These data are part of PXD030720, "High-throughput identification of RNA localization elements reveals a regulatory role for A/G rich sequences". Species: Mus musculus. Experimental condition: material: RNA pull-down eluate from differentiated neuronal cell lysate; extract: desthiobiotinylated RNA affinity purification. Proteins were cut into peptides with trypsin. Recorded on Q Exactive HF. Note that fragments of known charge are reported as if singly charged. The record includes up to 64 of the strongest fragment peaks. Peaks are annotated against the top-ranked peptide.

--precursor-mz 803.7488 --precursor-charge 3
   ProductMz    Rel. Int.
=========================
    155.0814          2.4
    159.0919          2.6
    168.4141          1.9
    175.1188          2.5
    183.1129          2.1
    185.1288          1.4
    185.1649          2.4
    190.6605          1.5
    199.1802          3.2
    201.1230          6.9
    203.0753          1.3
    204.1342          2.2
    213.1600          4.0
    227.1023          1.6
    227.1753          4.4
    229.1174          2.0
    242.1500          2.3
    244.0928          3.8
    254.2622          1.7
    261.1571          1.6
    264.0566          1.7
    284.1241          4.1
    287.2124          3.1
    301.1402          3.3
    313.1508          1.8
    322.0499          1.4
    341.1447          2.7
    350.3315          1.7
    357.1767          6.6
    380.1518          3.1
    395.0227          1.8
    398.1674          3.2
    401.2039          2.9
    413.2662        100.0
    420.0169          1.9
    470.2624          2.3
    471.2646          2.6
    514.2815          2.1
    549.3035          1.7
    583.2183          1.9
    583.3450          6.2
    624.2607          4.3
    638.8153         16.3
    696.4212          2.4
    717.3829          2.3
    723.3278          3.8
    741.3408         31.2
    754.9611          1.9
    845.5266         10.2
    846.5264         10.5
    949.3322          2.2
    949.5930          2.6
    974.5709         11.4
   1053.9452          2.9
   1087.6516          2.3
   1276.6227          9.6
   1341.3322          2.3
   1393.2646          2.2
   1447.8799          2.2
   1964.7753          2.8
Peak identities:
y4+	401.2039
y8+	741.3408
b2+	229.1174
b3+	357.1767
b4+	470.2624
b5+	583.3450
b6+	696.4212
y8-H2O+	723.3278
a2+	201.1230
Potential peptides:
  LDQILLNGNNITM[+15.9949]LVPGGEGPEV, fairly confident
PTMs: oxidation on M13; Chemical formula: C104H173N27O36S; Calculated monoisotopic mass: 2408.2257 Da; Precursor error: -0.5 ppm; Matched intensity: 19%; Organism: Mus musculus; Precursor neutral mass: 2408.225 Da; Order not fixed by the main ion series: L1-D2, N7-V15, P16-E19, G20-V23